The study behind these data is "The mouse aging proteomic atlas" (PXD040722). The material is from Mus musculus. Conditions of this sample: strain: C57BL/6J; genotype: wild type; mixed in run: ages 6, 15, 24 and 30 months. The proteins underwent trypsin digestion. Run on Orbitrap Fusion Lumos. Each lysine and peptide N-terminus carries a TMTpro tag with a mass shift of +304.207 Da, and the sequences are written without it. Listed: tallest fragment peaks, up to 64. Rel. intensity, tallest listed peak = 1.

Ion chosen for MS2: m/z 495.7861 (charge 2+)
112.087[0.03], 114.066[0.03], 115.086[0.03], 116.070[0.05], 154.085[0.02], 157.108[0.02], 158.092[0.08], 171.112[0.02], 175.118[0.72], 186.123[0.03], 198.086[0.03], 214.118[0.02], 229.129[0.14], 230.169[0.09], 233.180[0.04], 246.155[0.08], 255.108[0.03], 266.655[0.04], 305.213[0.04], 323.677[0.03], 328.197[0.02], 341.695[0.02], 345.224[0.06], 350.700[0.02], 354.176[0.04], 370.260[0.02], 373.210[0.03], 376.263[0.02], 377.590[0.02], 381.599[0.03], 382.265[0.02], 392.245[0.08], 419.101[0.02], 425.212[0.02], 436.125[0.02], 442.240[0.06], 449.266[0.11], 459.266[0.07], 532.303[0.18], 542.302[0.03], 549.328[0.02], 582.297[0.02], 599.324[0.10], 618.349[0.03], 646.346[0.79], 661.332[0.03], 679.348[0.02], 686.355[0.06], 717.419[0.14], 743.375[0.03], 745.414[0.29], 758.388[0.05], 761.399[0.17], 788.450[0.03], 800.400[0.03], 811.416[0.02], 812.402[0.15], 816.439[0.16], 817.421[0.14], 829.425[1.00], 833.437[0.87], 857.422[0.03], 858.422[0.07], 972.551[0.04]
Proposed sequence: SGQPAAR - 75%
Assignments:
175.118,y1
246.155,y2
542.302,y5
599.324,y6
392.245,b1
449.266,b2
745.414,b5
157.108,y1-18
158.092,y1-17
229.129,y2-17
582.297,y6-17
549.328,a3
717.419,a5
354.176,int(GQPA)
112.087,immonium R-17
305.213,intact tag